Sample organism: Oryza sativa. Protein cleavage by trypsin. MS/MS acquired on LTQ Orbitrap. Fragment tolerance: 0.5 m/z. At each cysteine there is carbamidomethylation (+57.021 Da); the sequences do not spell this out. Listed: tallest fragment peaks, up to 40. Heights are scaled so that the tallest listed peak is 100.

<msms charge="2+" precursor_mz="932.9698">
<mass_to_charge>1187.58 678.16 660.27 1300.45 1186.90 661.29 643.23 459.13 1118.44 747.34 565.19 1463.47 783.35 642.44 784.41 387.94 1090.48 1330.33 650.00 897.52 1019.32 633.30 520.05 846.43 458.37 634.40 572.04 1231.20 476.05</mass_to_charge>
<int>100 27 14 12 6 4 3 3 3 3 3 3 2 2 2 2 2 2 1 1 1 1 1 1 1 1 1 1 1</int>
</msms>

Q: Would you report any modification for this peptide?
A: No reportable modification.

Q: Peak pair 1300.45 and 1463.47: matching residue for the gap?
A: The gap equals 163.02 and corresponds to tyrosine (Y), which has a residue mass of 163.06.

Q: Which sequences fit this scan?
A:
- ASDQYLPPFVIVDESGK - firm

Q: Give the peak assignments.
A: {"1187.58": "y11", "678.16": "b6", "660.27": "b6-H2O", "1300.45": "y12", "1118.44": "b10", "565.19": "b5", "1463.47": "y13"}

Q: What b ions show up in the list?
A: b5, b6 and b10.

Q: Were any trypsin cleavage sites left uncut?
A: No.

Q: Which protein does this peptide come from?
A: phosphoglycerate mutase (2,3-diphosphoglycerate-independent) (Os01g0817700, Q5QMK7), residues 253 to 269 (other genes whose proteins hold it: 1).